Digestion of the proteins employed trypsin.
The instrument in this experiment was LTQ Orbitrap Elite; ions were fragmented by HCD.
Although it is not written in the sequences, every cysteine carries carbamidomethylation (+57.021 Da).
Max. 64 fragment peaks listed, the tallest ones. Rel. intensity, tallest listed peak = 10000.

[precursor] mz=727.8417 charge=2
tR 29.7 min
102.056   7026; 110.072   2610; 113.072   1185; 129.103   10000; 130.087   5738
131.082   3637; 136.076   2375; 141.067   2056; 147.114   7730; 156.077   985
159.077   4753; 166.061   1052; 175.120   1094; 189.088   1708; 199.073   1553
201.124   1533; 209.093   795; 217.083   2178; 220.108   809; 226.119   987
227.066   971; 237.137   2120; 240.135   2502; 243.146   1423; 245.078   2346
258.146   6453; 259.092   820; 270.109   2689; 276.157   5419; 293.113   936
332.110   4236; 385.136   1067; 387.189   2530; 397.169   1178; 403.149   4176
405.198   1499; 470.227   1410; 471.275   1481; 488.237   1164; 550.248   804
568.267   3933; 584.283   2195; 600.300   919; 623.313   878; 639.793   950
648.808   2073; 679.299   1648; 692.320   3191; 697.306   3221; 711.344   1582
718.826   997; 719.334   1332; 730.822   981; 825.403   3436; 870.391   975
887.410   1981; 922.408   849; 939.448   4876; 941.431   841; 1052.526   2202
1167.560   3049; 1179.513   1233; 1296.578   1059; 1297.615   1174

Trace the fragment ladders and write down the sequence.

Converting the precursor at m/z 727.8417 (2+) to neutral mass gives 1453.669 Da.

With water plus a proton (19.018) as the starting point, the y ladder from the C-terminus reads:
y1 147.114: +128.096 = K
y2 276.157: +129.043 = E
y3 405.198: +129.041 = E
y4 568.267: +163.069 = Y
y5 697.306: +129.039 = E
y6 825.403: +128.097 = K
y7 939.448: +114.045 = N
y8 1052.526: +113.078 = L/I
y9 1167.560: +115.034 = D
From the last y ion up to MH+: 287.12 = a gap, perhaps T + W

The b ladder begins at 1.007 (a proton) and is read from the N-terminus:
b2 159.077: +158.070 = a gap, perhaps A + S, or G + T
b4 403.149: +244.072 = a gap, perhaps D + E, or M(+15.99) + P
b ion 887.410: +484.261 = unidentified residues
b ion 1179.513: +292.103 = a gap, perhaps E + Y
From: last b ion; to: whole peptide (MH+ - H2O); difference: 257.15 = a gap, perhaps E + K, or R + T

Across the two ladders, b 159.077 to the complement of y 1167.560: 129.05 = E

The steps fix (158.070 Da)EDLNKEYEEK, where a mass stands for residues that they leave open. Read L as L or I.

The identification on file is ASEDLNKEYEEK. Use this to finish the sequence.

158.070 = AS (calculated 158.069)
Total: 1453.657 Da calculated, 1453.669 Da from the precursor.

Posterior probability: 99%
Identified fragments:
- 129.103: y1-H2O
- 147.114: y1
- 102.056: E immonium
- 258.146: y2-H2O
- 130.087: y1-NH3
- 276.157: y2
- 939.448: y7
- 159.077: b2
- 332.110: internal-SED
- 403.149: b4
- 568.267: y4
- 131.082: a2
- 825.403: y6
- 697.306: y5
- 692.320: y11²⁺
- 1167.560: y9
- 270.109: b3-H2O
- 387.189: y3-H2O
- 136.076: Y immonium
- 245.078: internal-ED
- 1052.526: y8
- 584.283: y9²⁺
- 217.083: internal-SE
- 648.808: y10²⁺
- 141.067: b2-H2O
- 887.410: b8
- 189.088: internal-SE-CO
- 679.299: y5-H2O
- 199.073: internal-SE-H2O
- 405.198: y3
- 243.146: internal-NK
- 470.227: y7²⁺
- 719.334: precursor-NH3²⁺
- 1179.513: b10
- 385.136: b4-H2O
- 718.826: precursor-H2O²⁺
- 870.391: b8-NH3
- 227.066: internal-ED-H2O
- 639.793: y10-H2O²⁺
- 293.113: internal-EY
- 259.092: internal-EE
- 550.248: y4-H2O